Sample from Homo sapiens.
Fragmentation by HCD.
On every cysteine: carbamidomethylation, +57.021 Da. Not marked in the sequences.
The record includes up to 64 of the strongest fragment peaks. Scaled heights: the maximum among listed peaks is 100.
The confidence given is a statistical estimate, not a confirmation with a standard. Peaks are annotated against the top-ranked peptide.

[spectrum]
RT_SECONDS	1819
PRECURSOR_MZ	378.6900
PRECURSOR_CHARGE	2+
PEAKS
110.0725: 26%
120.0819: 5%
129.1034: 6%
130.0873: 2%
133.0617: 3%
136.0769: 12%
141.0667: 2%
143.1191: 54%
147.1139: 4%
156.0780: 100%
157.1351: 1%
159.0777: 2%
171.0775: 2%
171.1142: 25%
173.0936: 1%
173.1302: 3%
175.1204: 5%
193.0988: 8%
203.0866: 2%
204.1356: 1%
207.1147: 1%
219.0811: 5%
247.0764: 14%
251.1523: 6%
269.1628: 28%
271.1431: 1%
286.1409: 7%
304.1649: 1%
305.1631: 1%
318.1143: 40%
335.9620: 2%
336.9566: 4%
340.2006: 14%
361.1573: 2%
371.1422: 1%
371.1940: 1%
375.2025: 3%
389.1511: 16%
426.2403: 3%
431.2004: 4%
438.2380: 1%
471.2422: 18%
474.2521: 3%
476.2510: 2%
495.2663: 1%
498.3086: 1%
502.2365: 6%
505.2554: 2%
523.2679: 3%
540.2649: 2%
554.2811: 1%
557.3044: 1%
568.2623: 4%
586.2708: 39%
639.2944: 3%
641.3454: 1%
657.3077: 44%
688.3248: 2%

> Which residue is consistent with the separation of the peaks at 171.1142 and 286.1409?
Observed 115.0267, residue mass 115.0269, matched to aspartate (D).

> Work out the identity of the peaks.
y1 +H 156.0780; y2 +L 269.1628; y3 +A 340.2006; y4 +M 471.2422; y5 +D 586.2708; y6 +A 657.3077; b2 +VA 171.1142; b3 +D 286.1409; y2-18 251.1523; y5-18 568.2623; y6-18 639.2944; a2 143.1191; internal MA 203.0866; internal DM-28 219.0811; internal DM 247.0764; internal ADM 318.1143; internal ADMA 389.1511; internal DMAL 431.2004; immonium H 110.0725

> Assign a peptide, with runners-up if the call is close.
VADMALH, probable

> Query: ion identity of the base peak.
It is y1 at m/z 156.0780: the last residue (H), charge 1+.

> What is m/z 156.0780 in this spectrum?
It is y1 at m/z 156.0780: the last residue (H), charge 1+.

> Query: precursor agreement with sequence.
The computed m/z is 378.6891; the error is therefore +2.4 ppm.